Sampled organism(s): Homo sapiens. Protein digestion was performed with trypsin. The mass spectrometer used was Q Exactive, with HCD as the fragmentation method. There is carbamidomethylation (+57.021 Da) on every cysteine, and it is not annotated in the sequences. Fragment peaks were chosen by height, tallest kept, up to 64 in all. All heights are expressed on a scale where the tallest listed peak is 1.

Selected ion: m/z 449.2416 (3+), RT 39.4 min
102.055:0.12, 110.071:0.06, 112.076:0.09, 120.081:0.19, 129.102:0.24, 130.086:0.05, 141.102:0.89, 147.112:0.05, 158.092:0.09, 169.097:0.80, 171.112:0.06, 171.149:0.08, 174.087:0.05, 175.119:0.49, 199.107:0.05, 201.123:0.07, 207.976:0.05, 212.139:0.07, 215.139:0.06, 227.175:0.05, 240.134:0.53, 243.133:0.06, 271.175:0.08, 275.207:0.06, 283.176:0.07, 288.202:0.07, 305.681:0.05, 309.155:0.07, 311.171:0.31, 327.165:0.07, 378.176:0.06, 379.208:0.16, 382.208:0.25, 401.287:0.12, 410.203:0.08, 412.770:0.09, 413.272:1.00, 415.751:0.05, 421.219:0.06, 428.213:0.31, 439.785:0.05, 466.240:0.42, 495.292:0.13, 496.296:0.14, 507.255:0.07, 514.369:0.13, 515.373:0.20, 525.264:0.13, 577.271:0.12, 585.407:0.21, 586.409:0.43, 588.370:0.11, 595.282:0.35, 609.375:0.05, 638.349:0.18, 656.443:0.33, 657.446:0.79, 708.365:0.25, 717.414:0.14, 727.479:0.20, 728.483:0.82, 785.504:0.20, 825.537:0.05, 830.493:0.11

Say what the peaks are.
175.119: y1 +R | 379.208: y3 +GF | 466.240: y4 +S | 595.282: y5 +E | 708.365: y6 +L | 199.107: b2 +TP | 428.213: b4 +TQ | 525.264: b5 +P | 638.349: b6 +L | 158.092: y1-NH3 | 577.271: y5-H2O | 410.203: b4-H2O | 507.255: b5-H2O | 171.112: a2 | 309.155: int PTQ-H2O | 327.165: int PTQ | 102.055: immonium E | 120.081: immonium F

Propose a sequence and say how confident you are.
TPTQPLLESGFR
ID confidence: 0.98

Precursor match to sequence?
m/z (calc) = 449.2419; error = -0.6 ppm.

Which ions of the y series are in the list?
y1, y3, y4, y5 and y6.

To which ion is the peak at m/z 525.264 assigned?
The peak at m/z 525.264 is b5: the first 5 residues (TPTQP), charge 1+.